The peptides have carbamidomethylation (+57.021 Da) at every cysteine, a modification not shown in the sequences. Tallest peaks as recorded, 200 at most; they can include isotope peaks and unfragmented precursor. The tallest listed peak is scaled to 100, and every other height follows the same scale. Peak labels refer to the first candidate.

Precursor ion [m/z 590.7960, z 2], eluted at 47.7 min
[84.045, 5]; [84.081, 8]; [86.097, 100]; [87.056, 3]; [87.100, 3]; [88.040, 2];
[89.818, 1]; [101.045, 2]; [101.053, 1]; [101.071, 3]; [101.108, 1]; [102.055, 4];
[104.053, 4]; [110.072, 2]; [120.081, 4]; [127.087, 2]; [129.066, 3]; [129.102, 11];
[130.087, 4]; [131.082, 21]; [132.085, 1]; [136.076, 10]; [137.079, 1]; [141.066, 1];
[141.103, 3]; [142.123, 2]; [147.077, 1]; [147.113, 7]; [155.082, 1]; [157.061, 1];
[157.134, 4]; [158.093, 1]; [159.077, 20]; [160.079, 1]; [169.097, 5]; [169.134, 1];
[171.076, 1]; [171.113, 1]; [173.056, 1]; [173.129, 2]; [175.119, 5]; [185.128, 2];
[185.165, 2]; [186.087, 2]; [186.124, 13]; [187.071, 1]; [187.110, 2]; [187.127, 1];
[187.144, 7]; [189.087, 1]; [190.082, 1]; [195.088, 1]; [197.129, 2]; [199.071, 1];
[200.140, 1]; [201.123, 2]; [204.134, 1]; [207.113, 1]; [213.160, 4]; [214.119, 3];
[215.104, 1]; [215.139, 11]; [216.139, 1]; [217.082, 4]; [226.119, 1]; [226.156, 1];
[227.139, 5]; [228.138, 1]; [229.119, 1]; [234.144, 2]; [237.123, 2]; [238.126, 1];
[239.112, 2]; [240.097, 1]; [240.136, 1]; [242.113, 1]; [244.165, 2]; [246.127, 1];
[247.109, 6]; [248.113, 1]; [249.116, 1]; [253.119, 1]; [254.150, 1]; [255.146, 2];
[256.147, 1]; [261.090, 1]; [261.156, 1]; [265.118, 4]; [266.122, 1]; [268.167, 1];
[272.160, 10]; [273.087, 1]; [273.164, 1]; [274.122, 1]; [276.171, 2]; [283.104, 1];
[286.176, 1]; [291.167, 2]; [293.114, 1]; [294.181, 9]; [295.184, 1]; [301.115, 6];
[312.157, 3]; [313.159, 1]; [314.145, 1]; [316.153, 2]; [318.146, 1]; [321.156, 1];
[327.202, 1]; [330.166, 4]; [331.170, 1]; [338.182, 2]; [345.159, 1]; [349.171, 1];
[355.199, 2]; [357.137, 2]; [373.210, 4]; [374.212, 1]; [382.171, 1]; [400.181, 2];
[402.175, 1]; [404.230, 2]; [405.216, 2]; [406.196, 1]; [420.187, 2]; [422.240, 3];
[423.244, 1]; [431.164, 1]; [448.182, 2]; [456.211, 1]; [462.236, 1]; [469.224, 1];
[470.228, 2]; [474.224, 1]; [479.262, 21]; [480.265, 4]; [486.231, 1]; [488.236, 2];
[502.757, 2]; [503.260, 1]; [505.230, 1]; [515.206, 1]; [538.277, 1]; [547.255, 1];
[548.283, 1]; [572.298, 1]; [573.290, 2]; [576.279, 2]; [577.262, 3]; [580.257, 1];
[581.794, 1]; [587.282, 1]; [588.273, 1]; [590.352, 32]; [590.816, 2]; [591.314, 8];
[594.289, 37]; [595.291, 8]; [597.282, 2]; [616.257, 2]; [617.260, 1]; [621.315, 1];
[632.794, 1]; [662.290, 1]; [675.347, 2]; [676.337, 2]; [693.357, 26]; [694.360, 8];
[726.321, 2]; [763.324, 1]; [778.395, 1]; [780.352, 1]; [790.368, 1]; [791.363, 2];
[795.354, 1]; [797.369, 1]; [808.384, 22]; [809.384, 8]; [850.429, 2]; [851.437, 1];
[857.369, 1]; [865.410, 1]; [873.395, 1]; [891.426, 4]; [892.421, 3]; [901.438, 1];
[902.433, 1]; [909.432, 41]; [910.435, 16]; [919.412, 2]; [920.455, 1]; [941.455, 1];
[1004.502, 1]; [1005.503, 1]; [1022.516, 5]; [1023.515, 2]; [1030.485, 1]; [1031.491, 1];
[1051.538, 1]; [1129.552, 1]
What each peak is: 86.097 -> immonium L/I | 909.432 -> y8 | 594.289 -> y5 | 693.357 -> y6 | 808.384 -> y7 | 131.082 -> a2 | 479.262 -> y4 | 159.077 -> b2 | 910.435 -> y8 M+1 | 215.139 -> internal IT | 129.102 -> y1-H2O | 272.160 -> b3 | 294.181 -> y2 | 84.081 -> immonium K-NH3 | 809.384 -> y7 M+1 | 595.291 -> y5 M+1 | 694.360 -> y6 M+1 | 147.113 -> y1 | 187.144 -> internal IT-CO | 301.115 -> internal N(deam)GQ | 84.045 -> immonium Q-NH3 | 1022.516 -> y9 | 330.166 -> internal ITD | 157.134 -> internal AI-CO | 130.087 -> y1-NH3 | 373.210 -> b4 | 120.081 -> immonium F | 480.265 -> y4 M+1 | 891.426 -> y8-H2O | 217.082 -> internal TD | 577.262 -> y5-NH3 | 312.157 -> internal ITD-H2O | 101.071 -> immonium Q | 87.100 -> immonium L/I M+1 | 422.240 -> y3 | 892.421 -> y8-H2O M+1 | 448.182 -> internal N(deam)GQF | 1023.515 -> y9 M+1 | 197.129 -> internal IT-H2O | 405.216 -> y3-NH3 | 186.087 -> internal GQ | 404.230 -> y3-H2O | 185.128 -> internal AI | 676.337 -> y6-NH3 | 276.171 -> y2-H2O | 187.110 -> internal DV-CO | 88.040 -> immonium D | 355.199 -> b4-H2O | 316.153 -> internal TDV | 470.228 -> b5-H2O | 502.757 -> y9-H2O++ | 488.236 -> b5 | 244.165 -> a3 | 791.363 -> y7-NH3 | 400.181 -> internal VN(deam)GQ | 215.104 -> internal DV | 790.368 -> y7-H2O | 189.087 -> internal TD-CO | 160.079 -> b2 M+1 | 462.236 -> y4-NH3 | 132.085 -> a2 M+1 | 254.150 -> b3-H2O | 581.794 -> parent-H2O++ | 286.176 -> internal AIT | 538.277 -> y10-H2O++ | 268.167 -> internal AIT-H2O | 1004.502 -> y9-H2O | 158.093 -> internal GQ-CO | 503.260 -> y9-H2O++ M+1 | 295.184 -> y2 M+1 | 1005.503 -> y9-H2O M+1 | 173.056 -> internal N(deam)G | 101.108 -> immonium K | 273.164 -> b3 M+1 | 313.159 -> internal ITD-H2O M+1 | 141.066 -> b2-H2O | 331.170 -> internal ITD M+1 | 199.071 -> internal TD-H2O | 374.212 -> b4 M+1 | 423.244 -> y3 M+1
Ranked matches:
#1 SAITDVN(deam)GQFK: 99%
Modified residues: deamidation on N7; Calculated monoisotopic mass: 1179.5772 Da; Error: +0.2 ppm; Bonds covered: 9 of 10; Protein's organism: Segatella baroniae; Precursor neutral mass: 1179.577 Da; Order not shown by the fragments: S1-A2

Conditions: The sample was obtained from Segatella baroniae B14. The sample: strain: B14; material: cells; medium: M2-B. The proteins underwent trypsin digestion. Instrument: Q Exactive HF; fragmentation: HCD.